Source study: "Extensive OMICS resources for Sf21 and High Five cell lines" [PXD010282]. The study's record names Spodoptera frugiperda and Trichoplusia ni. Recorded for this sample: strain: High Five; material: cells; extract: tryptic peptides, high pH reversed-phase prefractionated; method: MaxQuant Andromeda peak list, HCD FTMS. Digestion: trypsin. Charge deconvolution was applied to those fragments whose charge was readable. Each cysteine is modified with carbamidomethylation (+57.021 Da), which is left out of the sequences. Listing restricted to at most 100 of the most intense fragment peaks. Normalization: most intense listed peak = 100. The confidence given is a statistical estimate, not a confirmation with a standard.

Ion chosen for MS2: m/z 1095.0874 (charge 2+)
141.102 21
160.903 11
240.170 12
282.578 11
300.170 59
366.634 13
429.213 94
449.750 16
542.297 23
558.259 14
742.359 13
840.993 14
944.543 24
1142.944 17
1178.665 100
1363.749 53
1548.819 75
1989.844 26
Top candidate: LWELVGQGQPHLQQLDTVK
Estimated probability: 0.90
PTMs: none; Elemental formula: C99H157N27O29; Explained intensity: 72%; Bond coverage: 7 of 18; Protein: ATP-dependent RNA helicase (LOC113494392, A0A7E5VJX9); Protein's organism: Trichoplusia ni; Neutral mass: 2188.160 Da; Residues the ladder does not order: L1-W2, G6-Q7, G8-Q9, P10-H11, L12-K19
Annotation: 300.170 b2 | 429.213 b3 | 542.297 b4 | 944.543 y8 | 1178.665 y10 | 1363.749 y12 | 1548.819 y14